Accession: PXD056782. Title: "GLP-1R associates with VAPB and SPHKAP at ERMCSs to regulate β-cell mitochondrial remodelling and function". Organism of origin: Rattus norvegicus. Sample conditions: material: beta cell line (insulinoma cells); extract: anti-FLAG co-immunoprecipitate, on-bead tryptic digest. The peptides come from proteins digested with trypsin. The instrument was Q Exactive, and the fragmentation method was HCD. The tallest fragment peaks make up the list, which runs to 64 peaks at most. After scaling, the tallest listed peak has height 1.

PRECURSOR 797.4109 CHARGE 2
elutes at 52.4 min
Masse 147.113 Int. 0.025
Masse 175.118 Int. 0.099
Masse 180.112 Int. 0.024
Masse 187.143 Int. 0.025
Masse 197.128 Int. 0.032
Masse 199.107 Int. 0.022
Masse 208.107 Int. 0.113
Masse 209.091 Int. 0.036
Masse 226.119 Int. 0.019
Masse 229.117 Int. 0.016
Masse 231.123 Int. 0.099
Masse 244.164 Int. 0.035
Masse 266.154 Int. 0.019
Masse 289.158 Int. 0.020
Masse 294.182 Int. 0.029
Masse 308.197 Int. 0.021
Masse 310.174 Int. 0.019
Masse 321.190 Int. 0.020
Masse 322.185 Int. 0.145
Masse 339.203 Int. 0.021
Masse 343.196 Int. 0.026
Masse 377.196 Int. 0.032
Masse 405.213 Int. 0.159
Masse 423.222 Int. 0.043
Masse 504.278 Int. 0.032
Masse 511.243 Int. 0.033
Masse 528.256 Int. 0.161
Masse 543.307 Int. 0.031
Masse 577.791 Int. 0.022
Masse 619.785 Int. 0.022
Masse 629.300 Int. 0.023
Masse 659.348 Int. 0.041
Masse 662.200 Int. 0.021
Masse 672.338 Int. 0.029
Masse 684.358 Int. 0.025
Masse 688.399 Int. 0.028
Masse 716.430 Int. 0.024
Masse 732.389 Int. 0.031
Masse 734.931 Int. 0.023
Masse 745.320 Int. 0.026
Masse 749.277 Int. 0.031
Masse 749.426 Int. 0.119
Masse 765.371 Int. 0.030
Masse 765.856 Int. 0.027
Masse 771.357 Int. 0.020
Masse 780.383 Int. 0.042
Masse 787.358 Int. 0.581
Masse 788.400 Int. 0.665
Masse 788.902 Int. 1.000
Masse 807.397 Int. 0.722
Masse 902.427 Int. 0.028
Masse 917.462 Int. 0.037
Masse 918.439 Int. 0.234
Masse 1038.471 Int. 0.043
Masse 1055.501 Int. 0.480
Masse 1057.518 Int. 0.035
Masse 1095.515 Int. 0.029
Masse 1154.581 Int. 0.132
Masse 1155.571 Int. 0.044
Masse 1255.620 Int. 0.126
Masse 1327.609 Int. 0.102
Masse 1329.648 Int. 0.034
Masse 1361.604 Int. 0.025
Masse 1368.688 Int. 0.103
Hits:
#1 QPITVHEGQNICVR, near certain
Monoisotopic mass: 1592.8093 Da | Error: -1.3 ppm | Share of listed intensity explained: 54% | From protein: Protein arginine N-methyltransferase 5 (Prmt5, A6KGU5) | Position in protein: 588-601 | Organism: Rattus norvegicus | Observed mass: 1592.807 Da
Annotation: 175.118 y1; 208.107 b2-H2O; 209.091 b2-NH3; 226.119 b2; 321.190 b3-H2O; 339.203 b3; 377.196 y3; 423.222 b4-NH3; 528.256 y9++; 577.791 y10++; 659.348 b6-NH3; 732.389 y6; 788.400 precursor-H2O++; 788.902 precursor-NH3++; 918.439 y8; 1038.471 y9-NH3; 1055.501 y9; 1154.581 y10; 1255.620 y11; 1368.688 y12